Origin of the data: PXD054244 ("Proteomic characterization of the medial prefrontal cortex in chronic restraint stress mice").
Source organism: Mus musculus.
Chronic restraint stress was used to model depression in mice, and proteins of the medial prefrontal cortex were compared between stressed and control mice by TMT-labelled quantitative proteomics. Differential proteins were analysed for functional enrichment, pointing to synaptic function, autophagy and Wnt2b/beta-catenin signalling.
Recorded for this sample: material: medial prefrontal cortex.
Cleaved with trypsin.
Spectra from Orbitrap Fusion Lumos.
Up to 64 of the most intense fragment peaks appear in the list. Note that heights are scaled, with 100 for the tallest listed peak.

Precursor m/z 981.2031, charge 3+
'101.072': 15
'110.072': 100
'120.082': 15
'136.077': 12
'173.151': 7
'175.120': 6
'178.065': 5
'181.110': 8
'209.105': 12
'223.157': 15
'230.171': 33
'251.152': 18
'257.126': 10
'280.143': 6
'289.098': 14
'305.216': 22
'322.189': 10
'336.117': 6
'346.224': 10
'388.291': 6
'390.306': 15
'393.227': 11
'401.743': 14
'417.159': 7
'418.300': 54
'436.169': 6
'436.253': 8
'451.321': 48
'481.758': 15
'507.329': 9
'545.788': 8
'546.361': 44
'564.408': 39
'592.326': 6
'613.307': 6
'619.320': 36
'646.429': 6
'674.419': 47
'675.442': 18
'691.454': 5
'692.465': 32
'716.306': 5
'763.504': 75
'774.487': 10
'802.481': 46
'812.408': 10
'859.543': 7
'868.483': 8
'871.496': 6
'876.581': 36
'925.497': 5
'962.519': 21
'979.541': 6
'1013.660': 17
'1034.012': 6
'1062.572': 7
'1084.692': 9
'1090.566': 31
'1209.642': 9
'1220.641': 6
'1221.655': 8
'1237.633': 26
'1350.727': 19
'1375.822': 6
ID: [TMTpro]-LQQQC[Carbamidomethyl]QFITDGYAAHLAQLK[TMTpro]
Confidence: 99%
Formula: C119[13C]14H211N31[15N]4O37S; Calculated monoisotopic mass: 2940.5777 Da; Backbone bonds with an ion: 16 of 19; Protein: Membrane-associated phosphatidylinositol transfer protein 2 (Pitpnm2, Q6ZPQ6); Protein positions: 1223-1242; Species: Mus musculus; Observed mass: 2940.587 Da
Peak labels: 101.072 (immonium Q) | 110.072 (immonium H) | 120.082 (immonium F) | 136.077 (immonium Y) | 181.110 (AH-CO internal) | 209.105 (AH internal) | 223.157 (HL-CO internal) | 251.152 (HL internal) | 257.126 (QQ internal) | 280.143 (AAH internal) | 289.098 (QC[Carbamidomethyl] internal) | 305.216 (intact tag) | 322.189 (AHL internal) | 390.306 (a1) | 393.227 (AAHL internal) | 417.159 (QQC[Carbamidomethyl] internal) | 418.300 (b1) | 436.169 (C[Carbamidomethyl]QF internal) | 451.321 (y1) | 507.329 (y6^2) | 546.361 (b2) | 564.408 (y2) | 646.429 (a3) | 674.419 (b3) | 675.442 (y3-NH3) | 692.465 (y3) | 763.504 (y4) | 774.487 (a4) | 802.481 (b4) | 859.543 (y5-NH3) | 876.581 (y5) | 962.519 (b5) | 1013.660 (y6) | 1062.572 (a6) | 1084.692 (y7) | 1090.566 (b6) | 1209.642 (a7) | 1237.633 (b7) | 1350.727 (b8) | 1375.822 (y10)